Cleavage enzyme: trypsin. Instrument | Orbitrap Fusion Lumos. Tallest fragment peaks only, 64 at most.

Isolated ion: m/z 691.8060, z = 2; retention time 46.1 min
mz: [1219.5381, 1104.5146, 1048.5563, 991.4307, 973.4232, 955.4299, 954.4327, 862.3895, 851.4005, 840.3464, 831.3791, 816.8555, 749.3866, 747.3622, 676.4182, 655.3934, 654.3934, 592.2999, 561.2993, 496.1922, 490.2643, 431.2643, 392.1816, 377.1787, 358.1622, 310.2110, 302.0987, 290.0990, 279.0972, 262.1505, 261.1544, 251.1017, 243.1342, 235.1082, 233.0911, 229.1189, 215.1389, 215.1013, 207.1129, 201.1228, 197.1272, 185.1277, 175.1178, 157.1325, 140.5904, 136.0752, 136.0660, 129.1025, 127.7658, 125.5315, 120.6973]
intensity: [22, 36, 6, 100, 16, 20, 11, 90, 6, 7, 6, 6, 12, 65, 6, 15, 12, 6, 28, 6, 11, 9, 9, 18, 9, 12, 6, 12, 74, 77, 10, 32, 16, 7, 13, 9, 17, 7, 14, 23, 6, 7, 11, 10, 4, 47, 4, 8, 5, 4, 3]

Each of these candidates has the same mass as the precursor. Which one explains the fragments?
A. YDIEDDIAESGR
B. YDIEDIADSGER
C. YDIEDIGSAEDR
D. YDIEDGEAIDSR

Candidate D: YDIEDGEAIDSR. Matched b and y ion counts: 8 for A, 8 for B, 8 for C and 12 for D.

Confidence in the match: high, 99%
Matched peaks: 136.0752 (immonium Y) | 157.1325 (internal-AI-CO) | 175.1178 (y1) | 185.1277 (internal-AI) | 201.1228 (internal-DI-CO) | 215.1389 (internal-IE-CO) | 229.1189 (internal-DI) | 243.1342 (internal-IE) | 251.1017 (a2) | 262.1505 (y2) | 279.0972 (b2) | 302.0987 (internal-EDG) | 358.1622 (internal-DIE) | 377.1787 (y3) | 392.1816 (b3) | 490.2643 (y4) | 561.2993 (y5) | 747.3622 (y7) | 862.3895 (y8) | 973.4232 (y9-H2O) | 991.4307 (y9) | 1104.5146 (y10) | 1219.5381 (y11)